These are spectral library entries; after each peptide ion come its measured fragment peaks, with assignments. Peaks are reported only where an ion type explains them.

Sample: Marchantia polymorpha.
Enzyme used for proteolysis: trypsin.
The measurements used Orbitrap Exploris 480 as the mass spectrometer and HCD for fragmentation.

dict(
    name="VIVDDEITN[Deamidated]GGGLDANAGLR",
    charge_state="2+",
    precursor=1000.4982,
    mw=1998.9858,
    mz_values=[175.1188, 185.1647, 213.1595, 215.1025, 215.1387, 231.0610, 245.0761, 288.2028, 312.2275, 328.1866, 330.1290, 345.2232, 358.1592, 360.1033, 416.2602, 427.2545, 443.2137, 459.1713, 459.2094, 473.1879, 524.2720, 530.3036, 542.2817, 601.3408, 608.7990, 643.3260, 653.3140, 671.3229, 716.3686, 829.4523, 886.4752, 943.4943, 982.5051, 983.4896, 1097.5341, 1098.5292, 1115.5421, 1198.5826, 1199.5706, 1216.5897, 1329.6738, 1440.7067, 1458.7140, 1573.7406, 1688.7671, 1787.8363, 1788.8386],
    intensity_values=[12, 45, 52, 3, 3, 5, 10, 2, 7, 4, 14, 8, 6, 19, 8, 4, 4, 31, 3, 11, 3, 6, 7, 41, 3, 3, 5, 15, 10, 3, 8, 16, 3, 3, 4, 6, 57, 7, 7, 100, 20, 3, 9, 6, 11, 6, 8],
    annotation=["y1", "a2", "b2", "int. VD", "int. IT", "int. DD", "int. DE", "y2", "b3", "int. IVD", "int. VDD", "y3", "int. DEI", "int. DDE", "y4", "b4", "int. IVDD", "int. VDDE", "int. DEIT", "int. DDEI", "b5-H2O", "y5", "b5", "y6", "y13^2+", "a6", "b6-H2O", "b6", "y7", "y8", "y9", "y10", "y11-H2O", "y11-NH3", "y12-H2O", "y12-H2O 13C", "y12", "y13-H2O", "y13-NH3", "y13", "y14", "y15-H2O", "y15", "y16", "y17", "y18", "y18 13C"]
)
Match probability: 0.98

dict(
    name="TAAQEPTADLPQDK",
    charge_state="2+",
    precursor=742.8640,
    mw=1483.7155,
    mz_values=[143.0813, 145.0969, 147.1124, 171.1126, 173.0918, 199.1071, 200.1026, 226.1182, 230.1133, 240.0973, 244.1287, 258.1079, 262.1394, 271.1395, 329.1449, 341.1450, 344.1921, 354.1772, 355.1599, 372.1869, 373.1682, 385.1709, 390.1972, 400.1825, 456.2069, 469.2401, 473.2354, 483.2198, 487.2501, 492.7526, 498.2575, 501.2289, 600.3337, 612.2975, 715.3599, 786.3970, 887.4444, 966.4861, 984.4976, 1095.5308, 1113.5402, 1224.5774, 1241.5984, 1312.6375],
    intensity_values=[3, 27, 3, 3, 48, 5, 34, 11, 5, 4, 18, 15, 8, 4, 12, 11, 2, 3, 4, 16, 3, 14, 4, 3, 3, 7, 3, 4, 93, 13, 6, 10, 32, 6, 12, 10, 9, 6, 100, 11, 21, 6, 3, 4],
    annotation=["int. AA", "a2", "y1", "int. PT-CO", "b2", "int. PT", "int. AQ", "b3-H2O", "int. QE-CO", "int. QE-H2O", "b3", "int. QE", "y2", "int. AAQ", "int. AQE", "int. PQD", "a4", "b4-H2O", "b4-NH3", "b4", "y3-NH3", "int. PTAD", "y3", "int. AAQE", "int. QEPT", "y4-H2O", "a5", "b5-H2O", "y4", "y9^2+", "int. PTADL", "b5", "y5", "y11-H2O^2+", "y6", "y7", "y8", "y9-H2O", "y9", "b11", "y10", "y11-NH3", "y11", "y12"]
)
Match probability: 0.99

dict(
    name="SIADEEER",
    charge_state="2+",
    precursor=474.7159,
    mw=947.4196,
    mz_values=[158.0919, 159.0761, 173.1281, 175.1186, 187.0709, 201.1230, 241.0815, 259.0921, 287.1344, 304.1609, 316.1131, 433.2030, 544.2350, 562.2454, 660.2480, 677.2718, 730.2993, 731.2838, 748.3090],
    intensity_values=[2, 1, 100, 11, 2, 16, 1, 2, 2, 9, 2, 5, 2, 19, 1, 16, 1, 1, 75],
    annotation=["y1-NH3", "int. AD-CO", "a2", "y1", "int. AD", "b2", "int. EE-H2O", "int. EE", "y2-NH3", "y2", "int. ADE", "y3", "y4-H2O", "y4", "y5-NH3", "y5", "y6-H2O", "y6-NH3", "y6"]
)
Match probability: 0.99